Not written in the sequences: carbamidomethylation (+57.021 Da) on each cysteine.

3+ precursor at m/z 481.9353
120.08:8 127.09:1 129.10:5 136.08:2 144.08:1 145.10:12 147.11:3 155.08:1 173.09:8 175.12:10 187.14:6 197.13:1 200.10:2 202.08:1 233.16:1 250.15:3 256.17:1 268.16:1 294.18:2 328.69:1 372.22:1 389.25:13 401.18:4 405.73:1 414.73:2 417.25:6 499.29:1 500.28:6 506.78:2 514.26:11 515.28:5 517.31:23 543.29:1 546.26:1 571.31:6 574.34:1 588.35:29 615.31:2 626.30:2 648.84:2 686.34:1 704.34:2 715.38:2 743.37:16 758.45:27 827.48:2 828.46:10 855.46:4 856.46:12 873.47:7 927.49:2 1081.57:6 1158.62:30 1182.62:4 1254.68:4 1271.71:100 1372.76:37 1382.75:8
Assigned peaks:
ion	m/z
y1+	175.12
y3+	389.25
y4+	517.31
y5+	588.35
y7+	758.45
y8+	873.47
y10+	1158.62
y11+	1271.71
y12+	1372.76
b2+	173.09
b5+	571.31
b6+	686.34
b7+	743.37
b8+	856.46
b9+	927.49
y3-NH3+	372.22
y4-H2O+	499.29
y4-NH3+	500.28
y4-H2O++	250.15
y8-H2O+	855.46
y9-NH3++	506.78
y11-NH3+	1254.68
b2-H2O+	155.08
b3-H2O+	268.16
a2+	145.10
a8+	828.46
int. AQ	200.10
int. ERD	401.18
int. IERD	514.26
Rank 1: ATIERDGIAQTLR (99%)
Modifications: none | Formula: C60H106N20O21 | Calculated monoisotopic mass: 1442.7841 Da | Error: -0.0 ppm | Order not fixed by the main ion series: E4-R5, T11-L12

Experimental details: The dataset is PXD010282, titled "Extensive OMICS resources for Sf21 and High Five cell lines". Organisms in this study: Spodoptera frugiperda and Trichoplusia ni. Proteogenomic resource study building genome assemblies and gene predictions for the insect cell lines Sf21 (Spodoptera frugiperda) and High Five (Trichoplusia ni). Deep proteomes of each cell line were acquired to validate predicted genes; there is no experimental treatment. The proteins were cleaved with trypsin. The software merged each recognised isotope cluster into one peak at charge 1.